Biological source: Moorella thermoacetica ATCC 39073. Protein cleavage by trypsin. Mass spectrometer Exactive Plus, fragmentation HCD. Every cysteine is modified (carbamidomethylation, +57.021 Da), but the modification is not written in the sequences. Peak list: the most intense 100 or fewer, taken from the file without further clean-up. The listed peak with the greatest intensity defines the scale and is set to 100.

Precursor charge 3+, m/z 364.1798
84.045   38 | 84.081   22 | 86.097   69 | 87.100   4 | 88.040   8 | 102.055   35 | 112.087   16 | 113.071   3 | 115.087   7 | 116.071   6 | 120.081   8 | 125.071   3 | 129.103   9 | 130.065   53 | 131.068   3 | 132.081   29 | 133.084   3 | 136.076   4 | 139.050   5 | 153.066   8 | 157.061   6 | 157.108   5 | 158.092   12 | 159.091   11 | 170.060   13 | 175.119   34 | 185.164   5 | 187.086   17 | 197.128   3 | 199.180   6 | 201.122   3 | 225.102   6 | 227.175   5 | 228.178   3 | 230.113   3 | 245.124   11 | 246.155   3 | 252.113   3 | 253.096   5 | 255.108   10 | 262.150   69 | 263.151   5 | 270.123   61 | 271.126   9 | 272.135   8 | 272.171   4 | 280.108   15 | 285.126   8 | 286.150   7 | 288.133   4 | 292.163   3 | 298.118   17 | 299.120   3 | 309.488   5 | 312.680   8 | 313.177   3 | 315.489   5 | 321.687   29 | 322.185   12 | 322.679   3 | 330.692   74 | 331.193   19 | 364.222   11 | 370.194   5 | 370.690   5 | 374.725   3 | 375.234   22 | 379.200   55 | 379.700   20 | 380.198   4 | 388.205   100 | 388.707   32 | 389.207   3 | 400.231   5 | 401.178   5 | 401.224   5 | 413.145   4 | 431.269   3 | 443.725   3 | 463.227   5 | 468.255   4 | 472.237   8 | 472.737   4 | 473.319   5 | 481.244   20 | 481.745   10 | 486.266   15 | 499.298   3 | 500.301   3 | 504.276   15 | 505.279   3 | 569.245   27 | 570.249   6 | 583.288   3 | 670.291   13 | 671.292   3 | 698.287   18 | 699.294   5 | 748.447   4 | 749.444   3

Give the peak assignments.
175.119 y1, 262.150 y2, 375.234 y3, 504.276 y4, 330.692 y5++, 388.205 y6++, 481.244 y7++, 157.108 y1-H2O, 158.092 y1-NH3, 245.124 y2-NH3, 486.266 y4-H2O, 321.687 y5-H2O++, 379.200 y6-H2O++, 472.237 y7-H2O++, 298.118 b2-H2O, 413.145 b3-H2O, 569.245 b4-H2O, 285.126 b4-H2O++, 698.287 b5-H2O, 102.055 a1, 288.133 a2, 201.122 internal LS, 272.135 internal DR, 286.150 internal RE, 401.178 internal DRE, 84.045 imm E-H2O, 86.097 imm L/I, 88.040 imm D, 112.087 imm R-NH3, 159.091 imm W, 87.100 imm L/I 13C, 263.151 y2 13C, 299.120 b2-H2O 13C, 322.185 y5-H2O++ 13C, 331.193 y5++ 13C, 379.700 y6-H2O++ 13C, 380.198 y6-H2O++ 13C2, 388.707 y6++ 13C, 389.207 y6++ 13C2, 472.737 y7-H2O++ 13C, 481.745 y7++ 13C, 505.279 y4 13C, 570.249 b4-H2O 13C, 699.294 b5-H2O 13C

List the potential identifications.
EWDRELSR
Probability correct: 0.99

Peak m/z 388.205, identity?
The ion y6++ gives the peak at m/z 388.205; it corresponds to the last 6 residues (DRELSR), charge 2+.

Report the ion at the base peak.
m/z 388.205 is assigned as y6++, that is, the last 6 residues (DRELSR), charge 2+.

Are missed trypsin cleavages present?
1, namely after R4.

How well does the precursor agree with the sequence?
The m/z calculates to 364.1807, so the error is -2.5 ppm.